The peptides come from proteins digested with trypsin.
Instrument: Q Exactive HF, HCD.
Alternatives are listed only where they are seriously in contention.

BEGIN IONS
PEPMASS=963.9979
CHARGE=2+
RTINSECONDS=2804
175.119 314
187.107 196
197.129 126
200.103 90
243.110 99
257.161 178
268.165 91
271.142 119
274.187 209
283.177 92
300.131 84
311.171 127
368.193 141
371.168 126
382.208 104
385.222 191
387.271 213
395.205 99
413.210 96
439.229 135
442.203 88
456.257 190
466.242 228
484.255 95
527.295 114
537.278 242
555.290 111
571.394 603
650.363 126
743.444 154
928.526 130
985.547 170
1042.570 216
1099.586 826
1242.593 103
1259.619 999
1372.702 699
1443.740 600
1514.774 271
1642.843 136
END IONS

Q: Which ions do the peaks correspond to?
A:
  175.119 y1 +R
  274.187 y2 +V
  387.271 y3 +I
  571.394 y5 +AL
  743.444 y7 +GD
  928.526 y9 +GQ
  985.547 y10 +G
  1042.570 y11 +G
  1099.586 y12 +G
  1259.619 y13 +C[Carbamidomethyl]
  1372.702 y14 +L
  1443.740 y15 +A
  1514.774 y16 +A
  1642.843 y18 +GA
  413.210 b6
  484.255 b7 +A
  555.290 b8 +A
  257.161 y2-NH3
  1242.593 y13-NH3
  395.205 b6-H2O
  466.242 b7-H2O
  537.278 b8-H2O
  650.363 b9-H2O
  385.222 a6
  456.257 a7
  527.295 a8
  200.103 int GAA
  243.110 int GGQ
  271.142 int GAAA
  300.131 int GGGQ

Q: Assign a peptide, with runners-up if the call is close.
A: GGGIGAAALC[Carbamidomethyl]GGGGQGDALIVR - high